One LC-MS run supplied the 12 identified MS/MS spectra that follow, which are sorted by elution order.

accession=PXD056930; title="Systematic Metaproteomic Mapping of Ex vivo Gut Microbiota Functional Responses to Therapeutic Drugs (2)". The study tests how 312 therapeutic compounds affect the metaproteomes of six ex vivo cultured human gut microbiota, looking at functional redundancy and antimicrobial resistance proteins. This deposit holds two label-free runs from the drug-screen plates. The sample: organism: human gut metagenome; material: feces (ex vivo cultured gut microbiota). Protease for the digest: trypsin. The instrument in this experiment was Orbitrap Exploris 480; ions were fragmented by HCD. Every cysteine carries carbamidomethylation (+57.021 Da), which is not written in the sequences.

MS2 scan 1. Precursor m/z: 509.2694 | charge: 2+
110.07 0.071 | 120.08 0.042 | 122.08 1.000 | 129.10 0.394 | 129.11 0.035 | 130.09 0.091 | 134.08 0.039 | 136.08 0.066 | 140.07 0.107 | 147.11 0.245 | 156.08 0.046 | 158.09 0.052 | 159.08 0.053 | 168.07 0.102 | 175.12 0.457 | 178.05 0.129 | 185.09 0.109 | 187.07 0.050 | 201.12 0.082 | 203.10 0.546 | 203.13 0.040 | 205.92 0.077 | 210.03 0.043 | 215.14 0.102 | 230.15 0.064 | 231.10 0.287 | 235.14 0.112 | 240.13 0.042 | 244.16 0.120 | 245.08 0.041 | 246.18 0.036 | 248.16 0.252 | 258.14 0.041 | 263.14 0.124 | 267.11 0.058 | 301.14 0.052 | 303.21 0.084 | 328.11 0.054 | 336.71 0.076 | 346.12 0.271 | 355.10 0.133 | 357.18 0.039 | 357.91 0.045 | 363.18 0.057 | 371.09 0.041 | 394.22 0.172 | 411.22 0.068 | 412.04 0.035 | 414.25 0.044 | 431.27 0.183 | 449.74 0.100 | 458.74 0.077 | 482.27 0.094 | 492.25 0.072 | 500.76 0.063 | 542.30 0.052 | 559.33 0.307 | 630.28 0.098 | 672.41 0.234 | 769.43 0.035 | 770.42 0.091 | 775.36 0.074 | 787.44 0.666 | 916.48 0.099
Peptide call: TEDLQQKR
Confidence: very strong
Mods: none | Monoisotopic mass: 1016.5251 Da | Precursor error: -0.8 ppm | Explained intensity: 47%
Peak annotations: 129.11 Imm-R | 158.09 y1-NH3 | 175.12 y1 | 203.10 a2 | 231.10 b2 | 245.08 int. ED | 303.21 y2 | 328.11 b3-H2O | 336.71 y5²⁺ | 346.12 b3 | 357.18 int. DLQ | 394.22 y6²⁺ | 414.25 y3-NH3 | 431.27 y3 | 449.74 y7-H2O²⁺ | 458.74 y7²⁺ | 500.76 precursor-NH3²⁺ | 559.33 y4 | 672.41 y5 | 769.43 y6-H2O | 770.42 y6-NH3 | 787.44 y6 | 916.48 y7

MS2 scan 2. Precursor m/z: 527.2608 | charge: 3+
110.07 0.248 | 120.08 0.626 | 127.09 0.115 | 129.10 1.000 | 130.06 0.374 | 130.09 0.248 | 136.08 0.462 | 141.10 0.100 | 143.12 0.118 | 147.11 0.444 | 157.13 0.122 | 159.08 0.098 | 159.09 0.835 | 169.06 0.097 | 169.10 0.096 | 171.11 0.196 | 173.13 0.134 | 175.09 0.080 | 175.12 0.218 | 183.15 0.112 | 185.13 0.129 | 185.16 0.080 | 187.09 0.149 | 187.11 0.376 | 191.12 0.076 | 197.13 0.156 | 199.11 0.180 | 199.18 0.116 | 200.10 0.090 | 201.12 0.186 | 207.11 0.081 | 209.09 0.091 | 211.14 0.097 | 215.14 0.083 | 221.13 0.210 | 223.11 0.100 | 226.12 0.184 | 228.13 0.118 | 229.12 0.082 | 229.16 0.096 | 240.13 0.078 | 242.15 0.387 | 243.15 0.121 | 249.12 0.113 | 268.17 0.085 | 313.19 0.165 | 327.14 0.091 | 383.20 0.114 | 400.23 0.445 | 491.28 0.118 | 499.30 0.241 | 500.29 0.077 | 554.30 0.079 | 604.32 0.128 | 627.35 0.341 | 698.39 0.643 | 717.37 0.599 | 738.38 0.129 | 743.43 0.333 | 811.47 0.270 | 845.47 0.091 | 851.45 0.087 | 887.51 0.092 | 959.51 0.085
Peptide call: EGWTFNKPESGTVK
Confidence: strong
Mods: none | Monoisotopic mass: 1578.7678 Da | Precursor error: -4.6 ppm | Explained intensity: 34%
Peak annotations: 120.08 Imm-F | 129.10 y1-H2O | 130.09 y1-NH3 | 147.11 y1 | 159.08 a2 | 159.09 Imm-W | 169.06 b2-H2O | 229.16 y2-NH3 | 491.28 y5 | 604.32 y11²⁺ | 717.37 y7 | 845.47 y8 | 959.51 y9

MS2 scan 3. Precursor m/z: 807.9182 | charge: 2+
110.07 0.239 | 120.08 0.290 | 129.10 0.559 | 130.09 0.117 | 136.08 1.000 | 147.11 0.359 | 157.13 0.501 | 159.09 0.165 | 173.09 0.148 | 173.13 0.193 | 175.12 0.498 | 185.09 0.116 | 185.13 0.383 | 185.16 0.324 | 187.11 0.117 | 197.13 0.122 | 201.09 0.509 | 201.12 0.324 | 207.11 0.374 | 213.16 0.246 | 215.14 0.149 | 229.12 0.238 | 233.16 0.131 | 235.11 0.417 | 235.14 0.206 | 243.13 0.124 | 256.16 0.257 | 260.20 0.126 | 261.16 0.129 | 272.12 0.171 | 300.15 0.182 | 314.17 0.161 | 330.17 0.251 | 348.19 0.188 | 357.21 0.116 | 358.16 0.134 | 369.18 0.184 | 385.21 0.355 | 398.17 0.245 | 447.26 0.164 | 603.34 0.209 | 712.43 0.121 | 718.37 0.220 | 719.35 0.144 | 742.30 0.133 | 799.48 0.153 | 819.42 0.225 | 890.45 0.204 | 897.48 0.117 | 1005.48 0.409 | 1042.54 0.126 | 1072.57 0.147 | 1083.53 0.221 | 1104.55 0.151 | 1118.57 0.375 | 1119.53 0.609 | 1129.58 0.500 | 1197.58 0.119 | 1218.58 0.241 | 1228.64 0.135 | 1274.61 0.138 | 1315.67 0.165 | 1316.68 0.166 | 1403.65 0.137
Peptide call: EAVSVSNESPVLLDR
Confidence: very strong
Mods: none | Monoisotopic mass: 1613.8261 Da | Precursor error: -2.6 ppm | Explained intensity: 17%
Peak annotations: 173.09 a2 | 175.12 y1 | 201.09 b2 | 300.15 b3 | 369.18 b4-H2O | 712.43 y6 | 799.48 y7 | 1042.54 y9 | 1129.58 y10 | 1228.64 y11 | 1315.67 y12

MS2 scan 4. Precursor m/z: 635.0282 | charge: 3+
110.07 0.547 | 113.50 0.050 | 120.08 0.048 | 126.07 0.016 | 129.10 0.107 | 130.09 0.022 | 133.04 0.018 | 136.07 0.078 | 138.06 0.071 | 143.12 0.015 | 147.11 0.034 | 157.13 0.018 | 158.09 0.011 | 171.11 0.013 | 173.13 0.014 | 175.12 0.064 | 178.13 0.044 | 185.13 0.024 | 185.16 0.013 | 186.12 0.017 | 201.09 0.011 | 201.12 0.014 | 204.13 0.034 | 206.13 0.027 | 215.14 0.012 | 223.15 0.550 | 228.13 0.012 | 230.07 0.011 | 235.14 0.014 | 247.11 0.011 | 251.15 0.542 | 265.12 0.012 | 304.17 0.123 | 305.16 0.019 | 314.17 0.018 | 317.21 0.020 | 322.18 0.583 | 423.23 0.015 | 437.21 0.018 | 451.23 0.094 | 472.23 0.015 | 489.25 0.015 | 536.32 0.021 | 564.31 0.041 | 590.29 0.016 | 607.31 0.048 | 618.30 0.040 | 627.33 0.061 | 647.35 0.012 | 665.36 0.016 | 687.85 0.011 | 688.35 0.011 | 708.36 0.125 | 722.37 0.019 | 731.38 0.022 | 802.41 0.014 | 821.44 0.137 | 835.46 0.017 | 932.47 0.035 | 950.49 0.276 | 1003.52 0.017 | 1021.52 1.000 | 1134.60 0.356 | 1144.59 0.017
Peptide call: RFANEIATDDKIVILGK
Confidence: strong
Mods: none | Monoisotopic mass: 1902.0575 Da | Precursor error: +2.8 ppm | Explained intensity: 9%
Peak annotations: 120.08 Imm-F | 129.10 y1-H2O | 130.09 y1-NH3 | 147.11 y1 | 186.12 y2-H2O | 204.13 y2 | 304.17 b2 | 317.21 y3 | 489.25 b4 | 618.30 b5 | 687.85 b12²⁺ | 688.35 b12²⁺ 13C | 731.38 b6 | 802.41 b7

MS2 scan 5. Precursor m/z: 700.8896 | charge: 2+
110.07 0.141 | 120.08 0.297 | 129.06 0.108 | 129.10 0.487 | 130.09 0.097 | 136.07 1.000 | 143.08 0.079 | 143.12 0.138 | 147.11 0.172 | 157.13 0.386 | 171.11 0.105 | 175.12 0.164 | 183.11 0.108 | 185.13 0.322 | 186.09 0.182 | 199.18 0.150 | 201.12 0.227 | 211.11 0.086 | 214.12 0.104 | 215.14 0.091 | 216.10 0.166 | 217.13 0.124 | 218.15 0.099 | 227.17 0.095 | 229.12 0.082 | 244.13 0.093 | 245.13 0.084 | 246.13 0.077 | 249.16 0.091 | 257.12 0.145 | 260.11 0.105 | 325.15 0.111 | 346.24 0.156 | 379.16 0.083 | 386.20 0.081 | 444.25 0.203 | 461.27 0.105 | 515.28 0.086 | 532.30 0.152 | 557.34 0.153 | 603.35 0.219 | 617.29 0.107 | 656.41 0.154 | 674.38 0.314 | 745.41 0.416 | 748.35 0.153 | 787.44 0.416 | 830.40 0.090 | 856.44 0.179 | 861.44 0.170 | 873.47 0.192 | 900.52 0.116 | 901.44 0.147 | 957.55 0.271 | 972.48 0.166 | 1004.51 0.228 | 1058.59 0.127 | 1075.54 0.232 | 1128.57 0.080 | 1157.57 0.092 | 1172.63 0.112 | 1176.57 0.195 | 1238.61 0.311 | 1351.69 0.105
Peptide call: EVNTGIMVLPTAR
Confidence: strong
Mods: none | Monoisotopic mass: 1399.7493 Da | Precursor error: +10.9 ppm | Explained intensity: 20%
Peak annotations: 175.12 y1 | 201.12 a2 | 211.11 b2-H2O | 229.12 b2 | 325.15 b3-H2O | 444.25 y4 | 557.34 y5 | 656.41 y6 | 787.44 y7 | 900.52 y8 | 957.55 y9 | 1058.59 y10 | 1172.63 y11
Likely co-fragmented peptide: IAGQQSYIYAMQAAAADKAK, charge 3, m/z 700.36; its peaks: 147.11 y1 | 185.13 b2 | 218.15 y2 | 346.24 y3 | 461.27 y4 | 532.30 y5 | 603.35 y6 | 674.38 y7 | 745.41 y8 | 748.35 b7 | 861.44 b8 | 873.47 y9 | 1004.51 y10 | 1075.54 y11 | 1238.61 y12 | 1351.69 y13

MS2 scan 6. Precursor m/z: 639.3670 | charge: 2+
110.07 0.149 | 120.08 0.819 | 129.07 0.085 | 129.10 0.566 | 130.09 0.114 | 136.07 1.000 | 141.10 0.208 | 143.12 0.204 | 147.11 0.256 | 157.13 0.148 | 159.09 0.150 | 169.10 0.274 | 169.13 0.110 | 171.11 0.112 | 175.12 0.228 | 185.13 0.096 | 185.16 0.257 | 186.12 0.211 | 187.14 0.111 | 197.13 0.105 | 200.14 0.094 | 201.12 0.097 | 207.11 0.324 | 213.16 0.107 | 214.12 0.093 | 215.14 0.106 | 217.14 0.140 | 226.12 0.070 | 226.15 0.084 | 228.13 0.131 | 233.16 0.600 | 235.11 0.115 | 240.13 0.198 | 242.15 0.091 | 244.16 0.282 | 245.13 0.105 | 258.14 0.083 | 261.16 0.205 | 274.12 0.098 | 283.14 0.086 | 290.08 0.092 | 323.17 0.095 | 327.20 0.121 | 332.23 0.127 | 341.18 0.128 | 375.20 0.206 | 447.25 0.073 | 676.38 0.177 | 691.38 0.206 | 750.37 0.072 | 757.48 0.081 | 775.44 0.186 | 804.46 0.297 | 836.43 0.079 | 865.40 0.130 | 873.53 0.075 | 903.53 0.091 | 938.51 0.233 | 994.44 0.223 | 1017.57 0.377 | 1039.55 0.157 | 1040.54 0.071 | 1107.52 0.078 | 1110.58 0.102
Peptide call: FINVIMLDGKK
Confidence: very strong
Mods: none | Monoisotopic mass: 1276.7213 Da | Precursor error: -1.5 ppm | Explained intensity: 34%
Peak annotations: 120.08 Imm-F | 129.10 y1-H2O | 130.09 y1-NH3 | 147.11 y1 | 233.16 a2 | 261.16 b2 | 327.20 int. INV | 332.23 y3 | 375.20 b3 | 447.25 y4 | 691.38 y6 | 804.46 y7 | 903.53 y8 | 1017.57 y9

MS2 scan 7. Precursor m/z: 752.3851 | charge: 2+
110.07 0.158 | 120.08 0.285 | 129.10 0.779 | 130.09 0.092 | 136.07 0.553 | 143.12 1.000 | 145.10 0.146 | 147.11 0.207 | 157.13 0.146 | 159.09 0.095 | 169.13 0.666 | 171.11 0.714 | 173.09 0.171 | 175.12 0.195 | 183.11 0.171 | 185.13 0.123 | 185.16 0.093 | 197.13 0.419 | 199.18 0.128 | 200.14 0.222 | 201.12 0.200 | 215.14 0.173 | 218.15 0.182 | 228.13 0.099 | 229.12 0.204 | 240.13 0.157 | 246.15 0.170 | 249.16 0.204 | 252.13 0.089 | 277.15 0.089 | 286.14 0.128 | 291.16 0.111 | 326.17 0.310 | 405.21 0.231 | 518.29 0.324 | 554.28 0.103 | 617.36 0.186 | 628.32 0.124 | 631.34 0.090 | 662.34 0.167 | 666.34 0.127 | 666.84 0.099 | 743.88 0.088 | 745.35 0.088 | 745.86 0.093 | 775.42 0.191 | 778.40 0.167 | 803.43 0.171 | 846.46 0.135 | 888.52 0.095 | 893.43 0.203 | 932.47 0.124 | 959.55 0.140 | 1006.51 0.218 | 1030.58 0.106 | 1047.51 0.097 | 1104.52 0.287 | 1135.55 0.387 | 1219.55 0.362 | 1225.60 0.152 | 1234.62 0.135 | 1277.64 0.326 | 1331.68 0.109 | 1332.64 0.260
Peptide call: ATPVELDFGQVEKA
Confidence: very strong
Mods: none | Monoisotopic mass: 1502.7617 Da | Precursor error: -4.0 ppm | Explained intensity: 20%
Peak annotations: 120.08 Imm-F | 145.10 a2 | 173.09 b2 | 200.14 y2-H2O | 201.12 y2-NH3 | 218.15 y2 | 252.13 b3-H2O | 631.34 y6 | 666.34 y12²⁺ | 778.40 y7 | 893.43 y8 | 1006.51 y9 | 1135.55 y10 | 1234.62 y11 | 1331.68 y12
Likely co-fragmented peptide: AVLDGDEWVLNGSK, charge 2, m/z 751.88; its peaks: 147.11 y1 | 171.11 b2 | 291.16 y3 | 405.21 y4 | 518.29 y5 | 617.36 y6 | 803.43 y7 | 932.47 y8 | 1047.51 y9 | 1104.52 y10 | 1219.55 y11

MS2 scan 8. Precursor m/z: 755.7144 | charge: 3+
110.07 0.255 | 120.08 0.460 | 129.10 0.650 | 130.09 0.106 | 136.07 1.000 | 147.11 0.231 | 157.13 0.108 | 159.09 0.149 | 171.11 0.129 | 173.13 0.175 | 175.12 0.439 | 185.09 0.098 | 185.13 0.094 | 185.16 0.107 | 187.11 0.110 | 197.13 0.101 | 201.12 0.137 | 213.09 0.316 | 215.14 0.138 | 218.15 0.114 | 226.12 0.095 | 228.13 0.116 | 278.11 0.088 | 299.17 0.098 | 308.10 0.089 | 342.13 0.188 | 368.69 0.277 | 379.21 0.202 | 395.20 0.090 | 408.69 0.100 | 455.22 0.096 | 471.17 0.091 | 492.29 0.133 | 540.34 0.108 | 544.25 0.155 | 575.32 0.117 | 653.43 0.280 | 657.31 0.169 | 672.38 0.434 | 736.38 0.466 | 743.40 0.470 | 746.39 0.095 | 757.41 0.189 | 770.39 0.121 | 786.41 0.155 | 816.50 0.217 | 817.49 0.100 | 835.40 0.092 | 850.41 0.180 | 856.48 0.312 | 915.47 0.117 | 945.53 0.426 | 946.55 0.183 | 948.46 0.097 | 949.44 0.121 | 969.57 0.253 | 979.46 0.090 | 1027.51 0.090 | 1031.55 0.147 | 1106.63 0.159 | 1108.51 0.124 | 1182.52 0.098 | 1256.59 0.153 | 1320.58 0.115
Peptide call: KLIGGALYEPDEENPM[+15.9949]LGFR
Confidence: very strong
Mods: oxidation on M16 | Monoisotopic mass: 2264.1147 Da | Precursor error: +2.9 ppm | Explained intensity: 46%
Peak annotations: 120.08 Imm-F | 136.07 Imm-Y | 175.12 y1 | 228.13 int. IGG | 299.17 int. IGGA | 342.13 int. EPD | 368.69 y6²⁺ | 379.21 y3 | 471.17 int. EPDE | 492.29 y4 | 540.34 b6 | 653.43 b7 | 672.38 y6-CH4SO | 736.38 y6 | 816.50 b8 | 850.41 y7 | 915.47 y8-CH4SO | 945.53 b9 | 979.46 y8 | 1108.51 y9 | 1256.59 y11-CH4SO | 1320.58 y11

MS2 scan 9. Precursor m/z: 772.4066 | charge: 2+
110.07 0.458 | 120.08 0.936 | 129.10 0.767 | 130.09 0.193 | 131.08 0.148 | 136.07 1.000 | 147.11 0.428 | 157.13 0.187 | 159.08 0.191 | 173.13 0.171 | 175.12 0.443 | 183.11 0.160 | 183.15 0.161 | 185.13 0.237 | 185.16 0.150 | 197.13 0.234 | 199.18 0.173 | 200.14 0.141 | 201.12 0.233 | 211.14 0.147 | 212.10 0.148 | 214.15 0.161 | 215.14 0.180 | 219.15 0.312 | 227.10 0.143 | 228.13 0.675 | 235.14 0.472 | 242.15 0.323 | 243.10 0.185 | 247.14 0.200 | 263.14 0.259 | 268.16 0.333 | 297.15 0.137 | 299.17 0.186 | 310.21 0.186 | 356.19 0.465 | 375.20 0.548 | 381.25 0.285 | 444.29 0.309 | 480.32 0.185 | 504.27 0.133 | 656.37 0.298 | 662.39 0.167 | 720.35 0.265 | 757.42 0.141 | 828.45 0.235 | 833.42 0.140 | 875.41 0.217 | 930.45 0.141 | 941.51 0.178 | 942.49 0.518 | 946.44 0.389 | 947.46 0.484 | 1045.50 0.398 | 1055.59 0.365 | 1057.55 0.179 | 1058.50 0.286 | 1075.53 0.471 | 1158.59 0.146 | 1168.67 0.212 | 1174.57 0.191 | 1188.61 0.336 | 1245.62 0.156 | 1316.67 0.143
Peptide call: AGVASIVAADAAEAAEK
Confidence: strong
Mods: none | Monoisotopic mass: 1542.7890 Da | Precursor error: +6.3 ppm | Explained intensity: 20%
Peak annotations: 129.10 y1-H2O | 130.09 y1-NH3 | 147.11 y1 | 200.14 a3 | 228.13 b3 | 299.17 b4 | 875.41 y9 | 946.44 y10 | 1045.50 y11 | 1158.59 y12 | 1245.62 y13

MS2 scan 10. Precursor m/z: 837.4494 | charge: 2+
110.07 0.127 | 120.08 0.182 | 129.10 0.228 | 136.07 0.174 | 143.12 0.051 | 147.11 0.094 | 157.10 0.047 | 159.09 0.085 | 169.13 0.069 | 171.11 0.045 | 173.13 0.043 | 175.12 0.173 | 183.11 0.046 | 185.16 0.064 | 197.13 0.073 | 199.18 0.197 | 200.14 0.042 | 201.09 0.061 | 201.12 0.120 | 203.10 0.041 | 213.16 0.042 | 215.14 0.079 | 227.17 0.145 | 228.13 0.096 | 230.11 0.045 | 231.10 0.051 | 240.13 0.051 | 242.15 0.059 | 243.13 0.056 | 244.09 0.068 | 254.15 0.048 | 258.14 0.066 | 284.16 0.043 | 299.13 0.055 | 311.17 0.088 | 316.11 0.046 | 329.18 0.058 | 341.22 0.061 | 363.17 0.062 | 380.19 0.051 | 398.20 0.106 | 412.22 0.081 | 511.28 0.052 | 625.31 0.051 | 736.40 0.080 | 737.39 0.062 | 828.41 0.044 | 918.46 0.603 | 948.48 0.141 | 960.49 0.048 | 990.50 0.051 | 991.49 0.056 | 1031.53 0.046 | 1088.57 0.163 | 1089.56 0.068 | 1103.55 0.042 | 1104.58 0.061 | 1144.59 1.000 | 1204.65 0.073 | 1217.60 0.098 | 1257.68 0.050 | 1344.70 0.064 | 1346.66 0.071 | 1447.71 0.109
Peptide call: ILTEEGIPFEEGALR
Confidence: strong
Mods: none | Monoisotopic mass: 1672.8672 Da | Precursor error: +10.2 ppm | Explained intensity: 30%
Peak annotations: 120.08 Imm-F | 175.12 y1 | 199.18 a2 | 227.17 b2 | 242.15 int. GAL | 316.11 int. EEG | 625.31 b6-H2O | 918.46 y8 | 1031.53 y9 | 1088.57 y10 | 1217.60 y11 | 1346.66 y12 | 1447.71 y13
Likely co-fragmented peptide: AGVTSIPVPDEYVLGR, charge 2, m/z 836.95; its peaks: 228.13 b3 | 329.18 b4 | 736.40 y6 | 948.48 y8 | 1144.59 y10 | 1257.68 y11

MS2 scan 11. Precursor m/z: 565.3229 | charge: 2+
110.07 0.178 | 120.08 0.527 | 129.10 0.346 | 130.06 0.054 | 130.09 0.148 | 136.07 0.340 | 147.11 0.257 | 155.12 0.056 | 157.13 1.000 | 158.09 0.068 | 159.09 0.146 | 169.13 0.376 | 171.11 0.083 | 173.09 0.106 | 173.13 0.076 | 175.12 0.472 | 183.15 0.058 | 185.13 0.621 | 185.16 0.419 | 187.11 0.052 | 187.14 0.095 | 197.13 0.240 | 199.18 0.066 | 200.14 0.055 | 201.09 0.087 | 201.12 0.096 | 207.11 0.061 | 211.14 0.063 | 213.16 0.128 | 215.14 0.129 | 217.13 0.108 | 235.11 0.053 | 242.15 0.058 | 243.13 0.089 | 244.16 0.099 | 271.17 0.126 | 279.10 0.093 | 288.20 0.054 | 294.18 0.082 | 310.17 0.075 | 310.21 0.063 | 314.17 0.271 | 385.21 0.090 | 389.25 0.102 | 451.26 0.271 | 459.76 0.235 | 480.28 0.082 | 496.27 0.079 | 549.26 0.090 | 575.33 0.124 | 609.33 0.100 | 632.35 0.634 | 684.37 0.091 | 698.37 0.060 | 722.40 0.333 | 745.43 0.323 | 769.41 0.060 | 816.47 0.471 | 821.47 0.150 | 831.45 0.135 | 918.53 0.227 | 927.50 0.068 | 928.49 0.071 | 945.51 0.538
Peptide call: ALEALGWTIR
Confidence: very strong
Mods: none | Monoisotopic mass: 1128.6291 Da | Precursor error: +1.9 ppm | Explained intensity: 52%
Peak annotations: 157.13 a2 | 158.09 y1-NH3 | 159.09 Imm-W | 171.11 int. LG | 173.09 int. EA-CO | 175.12 y1 | 185.13 b2 | 187.14 int. TI-CO | 197.13 int. TI-H2O | 201.09 int. EA | 215.14 int. TI | 242.15 int. ALG | 243.13 int. LE | 271.17 y2-NH3 | 288.20 y2 | 314.17 b3 | 385.21 b4 | 389.25 y3 | 480.28 b5-H2O | 575.33 y4 | 632.35 y5 | 745.43 y6 | 816.47 y7 | 927.50 y8-H2O | 928.49 y8-NH3 | 945.51 y8

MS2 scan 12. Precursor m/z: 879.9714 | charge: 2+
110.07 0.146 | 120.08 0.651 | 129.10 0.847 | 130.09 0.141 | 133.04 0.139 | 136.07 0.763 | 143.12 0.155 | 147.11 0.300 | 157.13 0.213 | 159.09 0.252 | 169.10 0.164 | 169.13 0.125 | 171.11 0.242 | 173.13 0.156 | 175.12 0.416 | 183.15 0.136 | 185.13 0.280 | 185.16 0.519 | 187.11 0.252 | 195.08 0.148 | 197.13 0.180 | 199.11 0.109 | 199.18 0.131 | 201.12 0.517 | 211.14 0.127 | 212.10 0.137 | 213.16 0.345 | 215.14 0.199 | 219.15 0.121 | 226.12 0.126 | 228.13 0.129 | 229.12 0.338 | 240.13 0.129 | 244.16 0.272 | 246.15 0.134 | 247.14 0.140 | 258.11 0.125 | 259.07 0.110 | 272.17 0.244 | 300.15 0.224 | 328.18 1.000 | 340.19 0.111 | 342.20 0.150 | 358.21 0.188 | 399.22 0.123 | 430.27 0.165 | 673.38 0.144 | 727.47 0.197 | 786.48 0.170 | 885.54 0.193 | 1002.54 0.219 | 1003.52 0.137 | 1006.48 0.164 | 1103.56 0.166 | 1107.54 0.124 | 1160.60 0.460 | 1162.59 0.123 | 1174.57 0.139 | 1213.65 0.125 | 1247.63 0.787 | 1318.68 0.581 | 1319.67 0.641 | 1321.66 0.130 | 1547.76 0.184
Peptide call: VLDIASGTCDLAIALAR
Confidence: very strong
Mods: only the fixed ones | Monoisotopic mass: 1757.9346 Da | Precursor error: -3.6 ppm | Explained intensity: 37%
Peak annotations: 133.04 Imm-C(cam) | 175.12 y1 | 185.16 a2 | 213.16 b2 | 246.15 y2 | 300.15 int. DIA | 328.18 b3 | 342.20 int. LDI | 430.27 y4 | 727.47 y7 | 1002.54 y9 | 1160.60 y11 | 1247.63 y12 | 1318.68 y13 | 1319.67 y13 13C